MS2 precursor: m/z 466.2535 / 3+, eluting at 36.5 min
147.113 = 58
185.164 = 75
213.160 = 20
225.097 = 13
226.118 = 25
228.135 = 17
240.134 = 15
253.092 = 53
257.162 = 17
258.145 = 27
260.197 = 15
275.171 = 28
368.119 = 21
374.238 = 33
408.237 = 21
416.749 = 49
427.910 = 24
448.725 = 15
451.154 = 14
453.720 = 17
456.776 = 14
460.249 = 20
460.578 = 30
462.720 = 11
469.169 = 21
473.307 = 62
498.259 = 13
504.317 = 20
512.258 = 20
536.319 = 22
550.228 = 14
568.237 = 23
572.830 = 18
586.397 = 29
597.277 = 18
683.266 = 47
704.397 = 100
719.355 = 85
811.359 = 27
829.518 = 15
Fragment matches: 147.11 = y1 +K, 275.17 = y2 +Q, 374.24 = y3 +V, 473.31 = y4 +V, 586.40 = y5 +I, 829.52 = y7 +DK, 572.83 = y10++ +DTV, 427.91 = y11+++ +H, 253.09 = b2 +DH, 368.12 = b3 +D, 469.17 = b4 +T, 568.24 = b5 +V, 683.27 = b6 +D, 811.36 = b7 +K, 462.72 = b8++ +I, 512.26 = b9++ +V, 257.16 = y2-H2O, 258.15 = y2-NH3, 451.15 = b4-H2O, 550.23 = b5-H2O, 453.72 = b8-H2O++, 225.10 = a2, 460.25 = precursor-H2O+++, 460.58 = precursor-NH3+++, 185.16 = internal IV-CO, 213.16 = internal IV, 228.14 = internal VQ
Sequence: DHDTVDKIVVQK (99%)
PTMs: none
Explained intensity: 65%
Bonds covered: 11 of 11
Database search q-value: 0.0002
Observed mass: 1395.739 Da

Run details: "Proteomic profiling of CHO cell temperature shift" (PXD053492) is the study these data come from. The sample material stems from Cricetulus griseus. Conditions of this sample: strain: CHO-K1 (monoclonal antibody producing); material: cells; medium: SFM-II; treatment: 37 °C (no shift). Protein cleavage by trypsin. The instrument in this experiment was Orbitrap Eclipse; ions were fragmented by HCD.